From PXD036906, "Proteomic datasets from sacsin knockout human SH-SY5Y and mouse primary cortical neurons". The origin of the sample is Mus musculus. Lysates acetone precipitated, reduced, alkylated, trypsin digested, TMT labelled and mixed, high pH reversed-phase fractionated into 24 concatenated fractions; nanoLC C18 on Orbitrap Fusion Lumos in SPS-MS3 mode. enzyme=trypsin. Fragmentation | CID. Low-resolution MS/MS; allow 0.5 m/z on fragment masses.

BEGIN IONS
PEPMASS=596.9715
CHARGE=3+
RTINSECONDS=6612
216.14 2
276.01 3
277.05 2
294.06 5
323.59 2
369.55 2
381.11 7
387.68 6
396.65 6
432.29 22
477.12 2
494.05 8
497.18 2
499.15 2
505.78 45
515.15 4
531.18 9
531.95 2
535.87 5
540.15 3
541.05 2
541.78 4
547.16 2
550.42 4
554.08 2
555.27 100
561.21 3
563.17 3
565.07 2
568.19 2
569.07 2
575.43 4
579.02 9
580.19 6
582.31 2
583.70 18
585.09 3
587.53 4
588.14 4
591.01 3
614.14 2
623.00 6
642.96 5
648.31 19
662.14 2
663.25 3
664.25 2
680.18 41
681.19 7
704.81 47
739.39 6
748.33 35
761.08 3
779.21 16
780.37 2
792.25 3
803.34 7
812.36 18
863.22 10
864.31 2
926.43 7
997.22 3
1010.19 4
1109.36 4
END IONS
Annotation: 294.06 y2; 381.11 y3; 494.05 y4; 623.00 y5; 680.18 y6; 779.21 y7; 926.43 y8; 997.22 y9; 563.17 b3; 792.25 b5; 863.22 b6; 432.29 b6^2; 505.78 b7^2; 1109.36 b8; 555.27 b8^2; 583.70 b9^2; 648.31 b10^2; 704.81 b11^2; 748.33 b12^2; 812.36 b13^2; 276.01 y2-18; 662.14 y6-18; 681.19 y6 M+1; 780.37 y7 M+1; 864.31 b6 M+1
Peptide: (tmt)-FDATQAFVGELSQF, probability 0.99
Formula: C80[13C]4H122N17[15N]O25; Theoretical neutral mass: 1787.8933 Da; Precursor error: -0.4 ppm; Intensity explained: 76%; Backbone bonds with an ion: 10 of 13; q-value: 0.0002; Organism: Mus musculus; Neutral mass: 1787.893 Da; Specificity: one end was not made by the enzyme; Order taken from the database: F1-A3, T4-Q5